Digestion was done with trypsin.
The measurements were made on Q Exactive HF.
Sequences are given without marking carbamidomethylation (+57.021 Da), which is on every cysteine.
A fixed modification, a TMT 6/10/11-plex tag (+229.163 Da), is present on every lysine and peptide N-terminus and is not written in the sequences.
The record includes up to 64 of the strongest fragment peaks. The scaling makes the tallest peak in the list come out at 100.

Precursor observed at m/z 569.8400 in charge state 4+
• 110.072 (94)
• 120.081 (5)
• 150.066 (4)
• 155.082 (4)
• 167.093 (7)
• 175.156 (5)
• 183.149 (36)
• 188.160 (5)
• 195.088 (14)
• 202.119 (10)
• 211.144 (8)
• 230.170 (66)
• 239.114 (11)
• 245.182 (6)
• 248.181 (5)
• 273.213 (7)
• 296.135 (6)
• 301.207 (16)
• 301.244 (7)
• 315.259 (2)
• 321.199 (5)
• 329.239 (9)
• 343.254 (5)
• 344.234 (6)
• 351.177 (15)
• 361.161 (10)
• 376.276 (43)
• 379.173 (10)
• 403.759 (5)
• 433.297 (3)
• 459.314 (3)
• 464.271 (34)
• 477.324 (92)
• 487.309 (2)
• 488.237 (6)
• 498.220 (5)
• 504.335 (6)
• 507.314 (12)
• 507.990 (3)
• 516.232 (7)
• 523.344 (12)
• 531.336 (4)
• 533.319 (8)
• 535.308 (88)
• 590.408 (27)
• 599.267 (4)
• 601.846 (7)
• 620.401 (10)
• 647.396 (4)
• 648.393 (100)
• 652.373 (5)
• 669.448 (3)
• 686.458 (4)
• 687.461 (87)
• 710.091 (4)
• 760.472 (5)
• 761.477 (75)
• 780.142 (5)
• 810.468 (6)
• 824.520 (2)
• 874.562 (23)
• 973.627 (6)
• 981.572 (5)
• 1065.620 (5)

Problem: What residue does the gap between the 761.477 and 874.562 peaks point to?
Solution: For a gap of 113.085, the match is leucine or isoleucine (L/I), with residue mass 113.084.

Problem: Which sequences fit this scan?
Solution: AYAILLVTHGPSHPITK (prob. 90%)

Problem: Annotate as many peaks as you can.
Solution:
110.07: Imm-H
155.08: internal GP
167.09: internal HG-CO
183.15: internal PI-CO
195.09: internal HG
211.14: internal PI
230.17: cleaved tag
239.11: internal TH
273.21: a1
296.14: internal THG
301.21: b1
344.23: y4++
376.28: y1
379.17: internal HGPS
403.76: y5-H2O++
459.31: y2-H2O
464.27: b2
477.32: y2
507.31: a3
533.32: y8++
535.31: b3
590.41: y3
601.85: y9++
620.40: a4
648.39: b4
652.37: y10++
669.45: y4-H2O
687.46: y4
761.48: b5
824.52: y5
874.56: b6
973.63: b7
1065.62: y8

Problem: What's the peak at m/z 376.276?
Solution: Ion: y1. m/z: 376.276. Corresponds to the last residue (K), charge 1+.

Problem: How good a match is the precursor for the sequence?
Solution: By calculation the m/z is 569.8437, which means an error of -6.5 ppm.

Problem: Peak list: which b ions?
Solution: b1, b2, b3, b4, b5, b6 and b7.

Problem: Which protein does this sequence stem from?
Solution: Histone-lysine N-methyltransferase Smyd1 (Smyd1, P97443), residues 419 to 435.